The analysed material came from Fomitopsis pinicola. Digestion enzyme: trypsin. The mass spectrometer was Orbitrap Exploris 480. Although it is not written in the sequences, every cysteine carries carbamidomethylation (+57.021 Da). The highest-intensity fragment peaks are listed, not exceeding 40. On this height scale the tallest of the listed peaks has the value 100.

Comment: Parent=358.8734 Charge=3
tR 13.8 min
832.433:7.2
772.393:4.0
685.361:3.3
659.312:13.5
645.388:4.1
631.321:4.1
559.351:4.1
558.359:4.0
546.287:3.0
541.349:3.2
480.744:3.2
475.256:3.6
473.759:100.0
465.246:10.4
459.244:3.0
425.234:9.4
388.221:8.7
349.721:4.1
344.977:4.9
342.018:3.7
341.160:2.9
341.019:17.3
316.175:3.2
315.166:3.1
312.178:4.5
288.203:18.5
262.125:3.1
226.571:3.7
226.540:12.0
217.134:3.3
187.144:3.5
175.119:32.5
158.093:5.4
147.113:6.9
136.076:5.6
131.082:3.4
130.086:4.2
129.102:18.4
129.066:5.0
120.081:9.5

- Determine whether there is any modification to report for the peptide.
  No modifications to list.

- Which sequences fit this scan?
  1) KPFREELR, confident

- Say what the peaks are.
  m/z 473.759: y7(2+)
m/z 175.119: y1
m/z 288.203: y2
m/z 659.312: internal-PFREE
m/z 465.246: y7-NH3(2+)
m/z 120.081: Imm-F
m/z 425.234: y6(2+)
m/z 832.433: y6-NH3
m/z 158.093: y1-NH3
m/z 685.361: y5-NH3
m/z 316.175: y7(3+)
m/z 546.287: y4